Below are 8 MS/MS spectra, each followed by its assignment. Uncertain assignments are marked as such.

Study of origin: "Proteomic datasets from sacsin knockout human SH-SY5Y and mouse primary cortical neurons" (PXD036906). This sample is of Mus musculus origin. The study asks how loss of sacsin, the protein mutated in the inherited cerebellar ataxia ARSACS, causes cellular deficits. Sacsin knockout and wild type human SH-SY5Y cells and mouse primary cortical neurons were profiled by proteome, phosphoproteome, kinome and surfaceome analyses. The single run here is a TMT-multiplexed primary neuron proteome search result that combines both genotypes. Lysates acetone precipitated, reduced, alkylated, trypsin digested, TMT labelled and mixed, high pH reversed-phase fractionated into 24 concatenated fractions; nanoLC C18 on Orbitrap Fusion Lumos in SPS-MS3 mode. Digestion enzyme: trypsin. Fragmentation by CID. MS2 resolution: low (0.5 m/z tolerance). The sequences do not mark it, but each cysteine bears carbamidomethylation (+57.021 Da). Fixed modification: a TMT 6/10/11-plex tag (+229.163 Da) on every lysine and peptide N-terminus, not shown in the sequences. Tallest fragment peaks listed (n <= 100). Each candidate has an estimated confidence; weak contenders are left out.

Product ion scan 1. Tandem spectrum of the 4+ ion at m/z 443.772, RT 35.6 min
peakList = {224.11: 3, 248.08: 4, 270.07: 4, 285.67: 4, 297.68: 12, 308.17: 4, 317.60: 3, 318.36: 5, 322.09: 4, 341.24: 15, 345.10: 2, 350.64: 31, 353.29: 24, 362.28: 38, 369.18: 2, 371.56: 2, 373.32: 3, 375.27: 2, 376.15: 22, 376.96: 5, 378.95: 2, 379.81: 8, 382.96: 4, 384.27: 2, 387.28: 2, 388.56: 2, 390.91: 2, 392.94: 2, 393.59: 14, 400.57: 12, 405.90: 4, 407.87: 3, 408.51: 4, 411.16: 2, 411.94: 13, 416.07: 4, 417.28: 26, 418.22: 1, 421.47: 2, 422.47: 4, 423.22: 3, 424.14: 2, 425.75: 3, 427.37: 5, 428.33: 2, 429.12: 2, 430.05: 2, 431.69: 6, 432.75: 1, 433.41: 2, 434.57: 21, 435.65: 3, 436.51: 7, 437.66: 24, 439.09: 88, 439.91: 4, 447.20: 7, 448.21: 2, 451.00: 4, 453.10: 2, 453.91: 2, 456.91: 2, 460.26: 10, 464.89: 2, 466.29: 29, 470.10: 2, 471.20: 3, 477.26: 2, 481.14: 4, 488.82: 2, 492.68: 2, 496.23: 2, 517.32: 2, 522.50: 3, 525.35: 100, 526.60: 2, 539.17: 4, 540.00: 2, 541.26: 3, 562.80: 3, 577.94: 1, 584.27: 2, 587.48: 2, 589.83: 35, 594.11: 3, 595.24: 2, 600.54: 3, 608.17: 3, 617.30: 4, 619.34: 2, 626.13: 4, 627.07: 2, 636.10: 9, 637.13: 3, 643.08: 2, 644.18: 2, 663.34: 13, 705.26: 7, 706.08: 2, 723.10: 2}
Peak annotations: 376.15 [y1], 297.68 [y3²⁺], 362.28 [y4²⁺], 379.81 [b3²⁺], 525.35 [b6²⁺], 589.83 [b7²⁺], 663.34 [b8²⁺], 376.96 [y1+i]
Leading candidate: GKNPPPEFAK 99%

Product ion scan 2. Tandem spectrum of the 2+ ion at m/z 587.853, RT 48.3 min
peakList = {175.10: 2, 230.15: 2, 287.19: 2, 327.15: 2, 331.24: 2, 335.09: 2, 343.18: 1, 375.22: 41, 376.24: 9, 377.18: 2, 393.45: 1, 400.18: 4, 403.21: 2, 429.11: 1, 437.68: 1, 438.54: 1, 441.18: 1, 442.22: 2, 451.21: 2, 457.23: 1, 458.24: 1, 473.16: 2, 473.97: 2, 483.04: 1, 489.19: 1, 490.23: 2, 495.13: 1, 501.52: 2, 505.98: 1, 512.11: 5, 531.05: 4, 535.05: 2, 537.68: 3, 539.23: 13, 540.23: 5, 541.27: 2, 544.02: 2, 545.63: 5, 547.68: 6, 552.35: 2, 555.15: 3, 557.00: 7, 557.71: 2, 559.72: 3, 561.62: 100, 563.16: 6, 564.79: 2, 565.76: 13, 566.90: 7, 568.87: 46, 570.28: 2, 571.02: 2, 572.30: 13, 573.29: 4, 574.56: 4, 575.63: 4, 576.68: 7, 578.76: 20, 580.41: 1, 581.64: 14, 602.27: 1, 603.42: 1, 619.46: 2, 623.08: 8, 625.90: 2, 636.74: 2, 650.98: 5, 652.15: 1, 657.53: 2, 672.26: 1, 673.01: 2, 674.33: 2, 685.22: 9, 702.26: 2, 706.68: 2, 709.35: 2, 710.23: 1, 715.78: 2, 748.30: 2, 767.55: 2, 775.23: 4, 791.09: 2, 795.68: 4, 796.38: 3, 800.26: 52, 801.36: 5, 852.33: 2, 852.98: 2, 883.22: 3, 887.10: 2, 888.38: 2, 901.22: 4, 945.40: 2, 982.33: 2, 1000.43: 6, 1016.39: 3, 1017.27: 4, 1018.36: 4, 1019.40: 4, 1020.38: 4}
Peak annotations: 175.10 [y1], 375.22 [y3], 775.23 [y7], 287.19 [b1], 400.18 [b2], 572.30 [b4], 685.22 [b5], 800.26 [b6], 1000.43 [b8], 578.76 [precursor-H2O²⁺], 376.24 [y3+i], 573.29 [b4+i], 801.36 [b6+i]
Leading candidate: GLTALDTVR 99%

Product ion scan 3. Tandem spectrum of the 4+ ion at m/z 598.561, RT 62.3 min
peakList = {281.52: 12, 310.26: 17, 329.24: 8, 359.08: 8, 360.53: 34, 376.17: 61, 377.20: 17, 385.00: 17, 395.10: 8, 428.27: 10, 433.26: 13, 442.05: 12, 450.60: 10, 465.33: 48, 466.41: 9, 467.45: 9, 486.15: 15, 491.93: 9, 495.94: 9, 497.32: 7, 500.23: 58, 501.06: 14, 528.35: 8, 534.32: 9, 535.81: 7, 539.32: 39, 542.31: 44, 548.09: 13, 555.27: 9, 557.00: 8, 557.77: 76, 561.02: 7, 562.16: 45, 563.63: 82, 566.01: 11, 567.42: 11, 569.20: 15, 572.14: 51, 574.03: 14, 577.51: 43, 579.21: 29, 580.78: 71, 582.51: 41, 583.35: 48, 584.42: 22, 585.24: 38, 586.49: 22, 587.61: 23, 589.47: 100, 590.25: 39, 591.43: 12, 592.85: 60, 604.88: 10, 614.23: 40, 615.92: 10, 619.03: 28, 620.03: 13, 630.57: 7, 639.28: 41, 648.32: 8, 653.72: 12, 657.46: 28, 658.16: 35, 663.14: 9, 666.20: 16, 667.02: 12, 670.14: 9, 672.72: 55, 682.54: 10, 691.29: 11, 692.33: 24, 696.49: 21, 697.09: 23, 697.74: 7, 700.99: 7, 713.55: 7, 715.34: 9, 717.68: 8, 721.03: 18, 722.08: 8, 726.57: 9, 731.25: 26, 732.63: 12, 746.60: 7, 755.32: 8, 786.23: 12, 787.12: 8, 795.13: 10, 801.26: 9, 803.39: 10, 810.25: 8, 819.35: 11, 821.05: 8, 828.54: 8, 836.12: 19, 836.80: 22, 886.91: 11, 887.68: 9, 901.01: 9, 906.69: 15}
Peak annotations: 376.17 [y1], 562.16 [y2], 819.35 [y5], 539.32 [y9²⁺], 582.51 [y10²⁺], 639.28 [y11²⁺], 697.09 [y12²⁺], 746.60 [y13²⁺], 803.39 [y14²⁺], 359.08 [b1], 786.23 [b5], 614.23 [b9²⁺], 658.16 [b10²⁺], 886.91 [b16²⁺], 542.31 [a3], 377.20 [y1+i]
Leading candidate: EPNSENVDISSGGGVTGWK 99%

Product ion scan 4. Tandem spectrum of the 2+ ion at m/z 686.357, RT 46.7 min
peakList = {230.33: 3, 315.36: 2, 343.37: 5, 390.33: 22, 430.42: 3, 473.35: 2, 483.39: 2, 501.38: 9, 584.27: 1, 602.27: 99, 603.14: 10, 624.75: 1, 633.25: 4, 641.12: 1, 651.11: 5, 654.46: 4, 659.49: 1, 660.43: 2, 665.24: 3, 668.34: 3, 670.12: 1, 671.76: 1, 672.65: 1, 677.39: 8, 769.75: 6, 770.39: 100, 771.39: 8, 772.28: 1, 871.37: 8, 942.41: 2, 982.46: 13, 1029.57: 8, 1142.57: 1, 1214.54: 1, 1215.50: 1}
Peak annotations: 390.33 [y4], 602.27 [y6], 871.37 [y9], 1029.57 [y11], 343.37 [b1], 430.42 [b2], 501.38 [b3], 770.39 [b6], 982.46 [b8], 483.39 [b3-H2O], 677.39 [precursor-H2O²⁺], 603.14 [y6+i], 771.39 [b6+i]
Leading candidate: ISAPGDPDSAGR 90%

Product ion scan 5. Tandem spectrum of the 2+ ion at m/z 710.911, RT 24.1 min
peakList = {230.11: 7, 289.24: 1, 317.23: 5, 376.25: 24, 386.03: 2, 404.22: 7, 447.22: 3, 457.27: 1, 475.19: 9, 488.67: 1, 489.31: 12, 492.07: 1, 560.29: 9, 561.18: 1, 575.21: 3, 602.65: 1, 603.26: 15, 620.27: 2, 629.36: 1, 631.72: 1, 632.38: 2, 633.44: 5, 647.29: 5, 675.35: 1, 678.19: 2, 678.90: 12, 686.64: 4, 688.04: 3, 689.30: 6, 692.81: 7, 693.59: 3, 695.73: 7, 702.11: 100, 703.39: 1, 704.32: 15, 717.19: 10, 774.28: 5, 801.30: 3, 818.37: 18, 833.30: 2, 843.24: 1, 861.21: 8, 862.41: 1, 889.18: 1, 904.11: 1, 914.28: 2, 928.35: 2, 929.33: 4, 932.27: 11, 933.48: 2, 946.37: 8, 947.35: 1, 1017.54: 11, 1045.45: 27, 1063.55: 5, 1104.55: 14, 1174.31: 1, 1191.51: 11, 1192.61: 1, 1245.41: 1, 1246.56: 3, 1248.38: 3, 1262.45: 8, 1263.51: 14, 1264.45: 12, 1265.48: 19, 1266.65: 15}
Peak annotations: 376.25 [y1], 489.31 [y2], 560.29 [y3], 647.29 [y4], 704.32 [y5], 818.37 [y6], 946.37 [y7], 1017.54 [y8], 1104.55 [y9], 317.23 [b1], 404.22 [b2], 475.19 [b3], 603.26 [b4], 717.19 [b5], 774.28 [b6], 861.21 [b7], 932.27 [b8], 1045.45 [b9], 801.30 [y6-NH3], 914.28 [b8-H2O], 447.22 [a3], 575.21 [a4], 689.30 [a5], 702.11 [precursor-H2O²⁺], 561.18 [y3+i], 862.41 [b7+i], 947.35 [y7+i]
Leading candidate: SSAQNGSALK 99%

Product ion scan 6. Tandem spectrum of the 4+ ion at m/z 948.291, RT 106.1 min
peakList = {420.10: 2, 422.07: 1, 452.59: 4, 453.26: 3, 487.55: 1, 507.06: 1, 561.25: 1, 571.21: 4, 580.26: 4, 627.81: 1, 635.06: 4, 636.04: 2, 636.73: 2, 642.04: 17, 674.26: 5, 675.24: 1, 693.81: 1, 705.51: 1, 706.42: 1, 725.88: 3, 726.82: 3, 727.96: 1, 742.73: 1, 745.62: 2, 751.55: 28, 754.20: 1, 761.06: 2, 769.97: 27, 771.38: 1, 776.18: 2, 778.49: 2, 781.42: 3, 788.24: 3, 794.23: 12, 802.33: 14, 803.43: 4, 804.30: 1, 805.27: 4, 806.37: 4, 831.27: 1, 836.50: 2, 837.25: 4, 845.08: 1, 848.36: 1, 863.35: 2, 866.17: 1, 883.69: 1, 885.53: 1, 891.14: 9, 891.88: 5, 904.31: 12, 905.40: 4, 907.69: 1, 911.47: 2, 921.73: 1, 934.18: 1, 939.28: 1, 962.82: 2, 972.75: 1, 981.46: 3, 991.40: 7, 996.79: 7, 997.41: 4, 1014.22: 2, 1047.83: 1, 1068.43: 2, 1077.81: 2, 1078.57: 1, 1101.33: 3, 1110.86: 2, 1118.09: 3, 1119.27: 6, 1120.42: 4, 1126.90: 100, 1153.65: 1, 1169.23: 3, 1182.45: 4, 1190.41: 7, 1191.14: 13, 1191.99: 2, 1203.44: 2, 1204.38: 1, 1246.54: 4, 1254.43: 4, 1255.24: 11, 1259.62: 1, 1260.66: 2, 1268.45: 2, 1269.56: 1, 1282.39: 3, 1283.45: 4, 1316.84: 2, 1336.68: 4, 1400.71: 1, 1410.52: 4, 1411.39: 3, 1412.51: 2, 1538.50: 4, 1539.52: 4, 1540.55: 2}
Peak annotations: 802.33 [y5], 580.26 [y6²⁺], 1126.90 [y16²⁺], 751.55 [y16³⁺], 1191.14 [y17²⁺], 794.23 [y17³⁺], 891.14 [y19³⁺], 674.26 [b4], 805.27 [b5], 904.31 [b6], 991.40 [b7], 1282.39 [b9], 642.04 [b9²⁺], 1410.52 [b10], 1538.50 [b11], 769.97 [b11²⁺], 420.10 [a2], 675.24 [b4+i], 803.43 [y5+i], 905.40 [b6+i], 1411.39 [b10+i], 1539.52 [b11+i]
Leading candidate: AFLLMVSQYQQPQENEVAVLLKPISEK 99%

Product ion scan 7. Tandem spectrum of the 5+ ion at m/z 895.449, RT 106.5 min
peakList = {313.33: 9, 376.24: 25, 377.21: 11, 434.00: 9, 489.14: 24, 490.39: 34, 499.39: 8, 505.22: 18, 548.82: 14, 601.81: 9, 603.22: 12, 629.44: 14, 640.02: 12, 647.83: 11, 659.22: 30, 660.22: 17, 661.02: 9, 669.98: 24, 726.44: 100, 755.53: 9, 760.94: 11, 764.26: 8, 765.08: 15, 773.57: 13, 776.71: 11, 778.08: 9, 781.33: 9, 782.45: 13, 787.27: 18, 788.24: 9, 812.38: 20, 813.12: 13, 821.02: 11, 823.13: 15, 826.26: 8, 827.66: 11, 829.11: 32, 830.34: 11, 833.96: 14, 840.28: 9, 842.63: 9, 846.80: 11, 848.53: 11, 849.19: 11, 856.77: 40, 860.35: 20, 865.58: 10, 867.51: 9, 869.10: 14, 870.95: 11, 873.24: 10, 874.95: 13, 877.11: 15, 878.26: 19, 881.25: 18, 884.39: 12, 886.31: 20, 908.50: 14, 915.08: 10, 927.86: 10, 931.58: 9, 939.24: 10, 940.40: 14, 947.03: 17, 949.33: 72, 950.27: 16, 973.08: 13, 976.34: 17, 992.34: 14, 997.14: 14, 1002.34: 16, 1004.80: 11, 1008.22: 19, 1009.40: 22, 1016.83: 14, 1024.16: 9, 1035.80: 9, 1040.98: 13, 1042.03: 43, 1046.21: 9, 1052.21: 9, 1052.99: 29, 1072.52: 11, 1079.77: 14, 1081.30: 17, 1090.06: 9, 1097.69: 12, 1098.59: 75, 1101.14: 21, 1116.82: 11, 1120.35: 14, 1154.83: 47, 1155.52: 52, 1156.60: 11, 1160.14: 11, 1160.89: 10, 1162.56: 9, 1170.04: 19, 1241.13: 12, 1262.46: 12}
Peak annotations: 505.22 [y4], 829.11 [y7], 629.44 [b4], 884.39 [b7], 726.44 [b12²⁺]
Leading candidate: ANTLGPTLVQNLPSSVQSVCESWNNINTNEFPNIGSWR 60% or another sequence or form 40%

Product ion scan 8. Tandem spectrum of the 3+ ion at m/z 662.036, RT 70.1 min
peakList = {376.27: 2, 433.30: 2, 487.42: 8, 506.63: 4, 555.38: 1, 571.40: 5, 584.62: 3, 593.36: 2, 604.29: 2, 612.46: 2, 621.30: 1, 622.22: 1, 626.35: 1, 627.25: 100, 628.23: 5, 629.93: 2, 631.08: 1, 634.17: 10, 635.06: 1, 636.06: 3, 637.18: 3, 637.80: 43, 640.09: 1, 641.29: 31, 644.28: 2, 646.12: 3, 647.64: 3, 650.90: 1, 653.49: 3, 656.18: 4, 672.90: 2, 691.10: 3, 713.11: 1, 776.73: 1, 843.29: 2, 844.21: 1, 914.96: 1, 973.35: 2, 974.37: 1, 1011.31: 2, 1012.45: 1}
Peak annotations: 487.42 [y7²⁺], 571.40 [y9²⁺], 843.29 [b6], 1011.31 [b8], 656.18 [precursor-H2O³⁺], 844.21 [b6+i], 1012.45 [b8+i]
Leading candidate: LAAETQPAPNASPMK 90%